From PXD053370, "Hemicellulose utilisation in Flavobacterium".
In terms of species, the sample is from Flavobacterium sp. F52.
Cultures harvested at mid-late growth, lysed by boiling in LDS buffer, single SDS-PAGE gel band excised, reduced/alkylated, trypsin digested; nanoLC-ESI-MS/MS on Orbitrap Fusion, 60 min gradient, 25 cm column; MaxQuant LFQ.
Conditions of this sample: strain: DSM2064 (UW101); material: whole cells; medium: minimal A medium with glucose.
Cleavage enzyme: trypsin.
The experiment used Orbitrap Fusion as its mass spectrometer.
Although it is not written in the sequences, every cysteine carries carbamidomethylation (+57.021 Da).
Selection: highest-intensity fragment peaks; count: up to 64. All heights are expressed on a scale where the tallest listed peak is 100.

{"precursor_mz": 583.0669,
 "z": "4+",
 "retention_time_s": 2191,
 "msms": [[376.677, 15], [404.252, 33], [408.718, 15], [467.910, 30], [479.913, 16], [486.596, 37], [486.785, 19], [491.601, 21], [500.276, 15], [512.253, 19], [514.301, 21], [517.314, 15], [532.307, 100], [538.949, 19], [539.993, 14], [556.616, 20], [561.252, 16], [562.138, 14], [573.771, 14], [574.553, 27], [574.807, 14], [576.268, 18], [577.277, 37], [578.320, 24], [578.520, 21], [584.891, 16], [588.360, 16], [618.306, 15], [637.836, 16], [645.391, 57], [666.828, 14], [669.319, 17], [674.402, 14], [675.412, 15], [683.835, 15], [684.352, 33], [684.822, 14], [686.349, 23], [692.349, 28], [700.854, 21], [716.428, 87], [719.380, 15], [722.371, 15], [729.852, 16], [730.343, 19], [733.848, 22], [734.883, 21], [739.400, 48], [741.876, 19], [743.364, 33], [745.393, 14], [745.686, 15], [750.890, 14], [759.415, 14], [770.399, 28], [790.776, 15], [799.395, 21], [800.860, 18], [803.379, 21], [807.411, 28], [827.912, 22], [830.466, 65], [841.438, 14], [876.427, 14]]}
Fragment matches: y(4)+ = 404.252 | y(5)+ = 532.307 | y(6)+ = 645.391 | y(7)+ = 716.428 | y(8)+ = 830.466 | b(12)++ = 700.854 | b(14)++ = 807.411 | y(5)-H2O+ = 514.301 | b(8)-NH3+ = 841.438 | b(12)-NH3++ = 692.349 | b(13)-NH3++ = 741.876
Match: QSSAIKDKLWENVNALQSGLK, probability 0.90
Modified residues: none
Theoretical neutral mass: 2328.2438 Da
Matched intensity: 31%
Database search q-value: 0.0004
Neutral mass: 2328.238 Da
Order not shown by the fragments: Q1-N12, S18-K21